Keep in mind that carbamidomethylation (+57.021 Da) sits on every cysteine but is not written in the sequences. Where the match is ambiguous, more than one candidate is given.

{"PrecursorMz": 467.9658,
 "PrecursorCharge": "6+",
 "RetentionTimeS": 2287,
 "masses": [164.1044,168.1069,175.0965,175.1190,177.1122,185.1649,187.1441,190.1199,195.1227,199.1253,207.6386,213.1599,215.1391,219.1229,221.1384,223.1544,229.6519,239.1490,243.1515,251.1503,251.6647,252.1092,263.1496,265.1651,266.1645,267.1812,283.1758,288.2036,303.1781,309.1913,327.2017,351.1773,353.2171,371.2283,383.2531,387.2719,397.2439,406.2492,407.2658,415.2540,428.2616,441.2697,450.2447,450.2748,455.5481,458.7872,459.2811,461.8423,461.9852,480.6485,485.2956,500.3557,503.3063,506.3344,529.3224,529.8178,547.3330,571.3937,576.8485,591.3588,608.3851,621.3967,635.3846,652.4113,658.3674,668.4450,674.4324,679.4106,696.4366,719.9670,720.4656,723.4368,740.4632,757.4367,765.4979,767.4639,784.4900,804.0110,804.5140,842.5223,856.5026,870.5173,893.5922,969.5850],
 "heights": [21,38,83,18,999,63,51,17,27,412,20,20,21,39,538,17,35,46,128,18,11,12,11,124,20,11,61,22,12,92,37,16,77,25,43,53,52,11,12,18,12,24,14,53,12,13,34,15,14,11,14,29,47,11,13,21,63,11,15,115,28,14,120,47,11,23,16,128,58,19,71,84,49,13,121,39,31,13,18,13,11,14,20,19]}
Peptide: VLVNHPPLVVKPAPVVLHKPPAIVLR
Confidence: 0.90
Modified residues: none
Theoretical neutral mass: 2801.7524 Da
Bonds covered: 14 of 25
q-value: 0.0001
Ion assignments:
765.50 → y7
185.16 → a2
387.27 → y3
383.25 → y7++
500.36 → y4
668.45 → y6
288.20 → y2
213.16 → b2
893.59 → y8
719.97 → y13++
969.59 → b9
804.51 → y15++ isotope
175.12 → y1
870.52 → b8
485.30 → b9++
842.52 → a8
757.44 → b7
804.01 → y15++
571.39 → y5

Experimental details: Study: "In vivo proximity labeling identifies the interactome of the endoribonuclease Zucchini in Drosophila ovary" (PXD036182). The sample under study is from Drosophila melanogaster. The sample: material: ovary; genotype: transgenic Zucchini-TurboID; treatment: bait: Zucchini-TurboID; extract: streptavidin-enriched biotinylated peptides. enzyme=trypsin. How were the spectra acquired? On Orbitrap Eclipse, using HCD.